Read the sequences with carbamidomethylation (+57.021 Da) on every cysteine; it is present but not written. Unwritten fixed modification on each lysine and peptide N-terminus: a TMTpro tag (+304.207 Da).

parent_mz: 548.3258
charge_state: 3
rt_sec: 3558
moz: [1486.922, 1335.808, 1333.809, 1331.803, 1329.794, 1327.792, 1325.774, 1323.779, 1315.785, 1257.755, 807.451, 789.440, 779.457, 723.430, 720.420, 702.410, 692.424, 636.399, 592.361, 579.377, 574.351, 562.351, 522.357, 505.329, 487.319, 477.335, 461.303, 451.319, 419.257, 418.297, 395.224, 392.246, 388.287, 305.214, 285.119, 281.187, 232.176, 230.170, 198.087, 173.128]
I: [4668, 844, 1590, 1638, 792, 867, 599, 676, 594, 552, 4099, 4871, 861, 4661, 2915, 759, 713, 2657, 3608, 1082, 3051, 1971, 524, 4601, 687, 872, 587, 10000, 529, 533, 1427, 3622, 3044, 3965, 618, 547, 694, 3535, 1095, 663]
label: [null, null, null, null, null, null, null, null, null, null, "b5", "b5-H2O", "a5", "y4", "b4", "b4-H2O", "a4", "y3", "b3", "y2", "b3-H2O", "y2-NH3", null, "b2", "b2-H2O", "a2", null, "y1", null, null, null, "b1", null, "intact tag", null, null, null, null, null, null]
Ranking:
* SISQSISGQK	confident, 99%
Modified residues: only the fixed ones
Elemental formula: C58[13C]14H125N15[15N]4O23
Calculated monoisotopic mass: 1641.9547 Da
Matched intensity: 67%
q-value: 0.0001
Protein match: Transcriptional repressor p66-beta (Gatad2b, Q8VHR5)
Position in protein: 585-594
Species: Mus musculus
Neutral mass: 1641.956 Da
Order taken from the database: none

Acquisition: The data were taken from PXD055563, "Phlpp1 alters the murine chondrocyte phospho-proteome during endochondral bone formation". The sample derives from Mus musculus. Sample conditions: material: chondrocytes; extract: total protein (unenriched); fraction: 11. Proteins were proteolysed with trypsin. Instrument | Orbitrap Fusion Lumos.